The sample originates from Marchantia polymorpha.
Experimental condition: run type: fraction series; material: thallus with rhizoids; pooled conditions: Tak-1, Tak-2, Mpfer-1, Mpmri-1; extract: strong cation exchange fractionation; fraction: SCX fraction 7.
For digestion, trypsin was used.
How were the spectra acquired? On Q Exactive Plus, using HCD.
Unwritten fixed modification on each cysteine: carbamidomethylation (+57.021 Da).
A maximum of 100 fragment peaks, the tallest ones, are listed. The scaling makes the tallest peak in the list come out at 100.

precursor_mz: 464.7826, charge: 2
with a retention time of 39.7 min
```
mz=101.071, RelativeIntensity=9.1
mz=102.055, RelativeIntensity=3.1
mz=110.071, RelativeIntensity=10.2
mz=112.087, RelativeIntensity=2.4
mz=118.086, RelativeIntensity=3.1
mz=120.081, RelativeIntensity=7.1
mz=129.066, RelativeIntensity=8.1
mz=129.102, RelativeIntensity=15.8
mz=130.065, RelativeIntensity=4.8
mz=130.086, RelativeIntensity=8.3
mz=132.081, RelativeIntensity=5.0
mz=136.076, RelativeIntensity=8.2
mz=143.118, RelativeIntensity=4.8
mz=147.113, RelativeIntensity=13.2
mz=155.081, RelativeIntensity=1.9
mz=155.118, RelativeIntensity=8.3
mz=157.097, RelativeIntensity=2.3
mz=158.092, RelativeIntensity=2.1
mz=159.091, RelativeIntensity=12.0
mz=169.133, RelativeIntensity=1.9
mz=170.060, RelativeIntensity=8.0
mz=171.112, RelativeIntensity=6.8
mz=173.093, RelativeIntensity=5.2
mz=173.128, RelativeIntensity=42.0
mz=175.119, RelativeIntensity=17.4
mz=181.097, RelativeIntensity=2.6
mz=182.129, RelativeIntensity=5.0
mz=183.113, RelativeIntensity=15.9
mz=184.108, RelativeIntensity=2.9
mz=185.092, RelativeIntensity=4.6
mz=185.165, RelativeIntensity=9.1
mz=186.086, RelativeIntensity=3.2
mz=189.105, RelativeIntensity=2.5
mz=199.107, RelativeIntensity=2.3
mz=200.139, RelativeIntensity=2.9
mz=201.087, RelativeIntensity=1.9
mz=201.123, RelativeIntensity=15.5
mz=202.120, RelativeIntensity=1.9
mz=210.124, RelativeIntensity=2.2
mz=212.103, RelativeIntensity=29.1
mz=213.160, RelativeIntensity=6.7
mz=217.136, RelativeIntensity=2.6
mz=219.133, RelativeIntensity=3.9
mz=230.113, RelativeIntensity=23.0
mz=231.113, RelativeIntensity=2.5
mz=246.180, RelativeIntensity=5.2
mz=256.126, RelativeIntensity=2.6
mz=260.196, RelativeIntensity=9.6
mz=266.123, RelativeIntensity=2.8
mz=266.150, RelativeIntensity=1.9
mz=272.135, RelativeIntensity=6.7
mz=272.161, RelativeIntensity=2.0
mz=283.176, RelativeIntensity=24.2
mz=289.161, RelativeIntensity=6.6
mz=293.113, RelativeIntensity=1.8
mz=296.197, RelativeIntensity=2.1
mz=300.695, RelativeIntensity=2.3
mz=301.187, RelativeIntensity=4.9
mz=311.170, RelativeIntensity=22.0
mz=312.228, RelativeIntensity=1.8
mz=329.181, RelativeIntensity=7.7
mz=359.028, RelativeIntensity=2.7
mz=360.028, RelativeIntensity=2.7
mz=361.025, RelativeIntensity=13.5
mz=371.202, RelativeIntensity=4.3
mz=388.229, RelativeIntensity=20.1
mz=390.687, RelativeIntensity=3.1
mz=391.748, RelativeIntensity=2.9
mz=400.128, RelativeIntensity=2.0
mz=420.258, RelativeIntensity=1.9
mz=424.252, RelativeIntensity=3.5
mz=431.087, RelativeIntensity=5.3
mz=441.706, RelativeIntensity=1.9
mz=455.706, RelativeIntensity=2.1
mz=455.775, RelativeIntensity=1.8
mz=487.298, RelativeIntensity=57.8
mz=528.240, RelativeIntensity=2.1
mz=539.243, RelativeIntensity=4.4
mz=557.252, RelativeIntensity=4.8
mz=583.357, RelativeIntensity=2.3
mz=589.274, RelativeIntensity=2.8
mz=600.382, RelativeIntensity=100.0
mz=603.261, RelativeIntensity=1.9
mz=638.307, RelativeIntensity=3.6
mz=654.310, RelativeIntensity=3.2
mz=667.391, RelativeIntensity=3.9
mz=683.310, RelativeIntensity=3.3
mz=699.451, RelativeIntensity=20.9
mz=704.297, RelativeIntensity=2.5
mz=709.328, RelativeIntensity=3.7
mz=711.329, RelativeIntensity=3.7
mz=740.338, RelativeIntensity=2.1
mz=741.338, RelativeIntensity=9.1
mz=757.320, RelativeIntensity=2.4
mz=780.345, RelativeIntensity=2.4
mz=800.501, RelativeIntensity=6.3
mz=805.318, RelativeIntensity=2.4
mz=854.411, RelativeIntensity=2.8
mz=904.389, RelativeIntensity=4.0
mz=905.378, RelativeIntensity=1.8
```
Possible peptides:
  GATVIVVNR [99%]
Modified residues: none
Calculated mass: 927.5502 Da
Precursor mass error: +0.5 ppm
Bonds covered: 7 of 8
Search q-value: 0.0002
Neutral mass: 927.551 Da
Stretches of unproven order: G1-A2
Fragment ions: a2+ (101.071) | imm. R-NH3 (112.087) | b2+ (129.066) | int. AT-H2O (155.081) | y1-NH3+ (158.092) | int. AT (173.093) | int. TV-CO (173.128) | y1+ (175.119) | int. TV-H2O (183.113) | int. VI-CO (185.165) | int. TV (201.123) | a3+ (202.120) | b3-H2O+ (212.103) | int. VI (213.160) | b3+ (230.113) | y2-NH3+ (272.135) | int. ATV (272.161) | y2+ (289.161) | y5++ (300.695) | a4+ (301.187) | b4-H2O+ (311.170) | int. VIV (312.228) | b4+ (329.181) | y3-NH3+ (371.202) | y3+ (388.229) | y7-H2O++ (391.748) | b5-H2O+ (424.252) | precursor-H2O++ (455.775) | y4+ (487.298) | y5-NH3+ (583.357) | y5+ (600.382) | y6+ (699.451) | y7+ (800.501)